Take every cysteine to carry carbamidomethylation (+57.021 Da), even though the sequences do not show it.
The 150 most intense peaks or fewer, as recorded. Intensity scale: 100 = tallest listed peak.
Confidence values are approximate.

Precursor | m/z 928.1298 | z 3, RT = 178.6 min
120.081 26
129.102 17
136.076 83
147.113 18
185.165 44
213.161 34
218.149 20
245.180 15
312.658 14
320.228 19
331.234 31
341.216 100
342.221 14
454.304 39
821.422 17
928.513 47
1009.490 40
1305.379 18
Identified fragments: 147.113 [y1]; 218.149 [y2]; 331.234 [y3]; 821.422 [y7]; 1009.490 [y9]; 213.161 [b2]; 341.216 [b3]; 454.304 [b4]; 129.102 [y1-H2O]; 185.165 [a2]; 136.076 [immonium Y]; 342.221 [b3 isotope]
Call: LVQLVIDDENYQETLGMMDMLLAK
Reliability: very likely, 90%
Modifications: none
Formula: C121H200N28O40S3
Theoretical neutral mass: 2781.3639 Da
Bond coverage: 8 of 23
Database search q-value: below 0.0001
From protein: DNA topoisomerase 4 subunit B (parE, B4F2J3)
Location: 587-610
Organism: Proteus mirabilis
Precursor neutral mass: 2781.368 Da

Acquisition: Species listed for the study: Candida albicans and Proteus mirabilis HI4320. Protein cleavage by trypsin. The mass spectrometer used for acquisition was Q Exactive HF.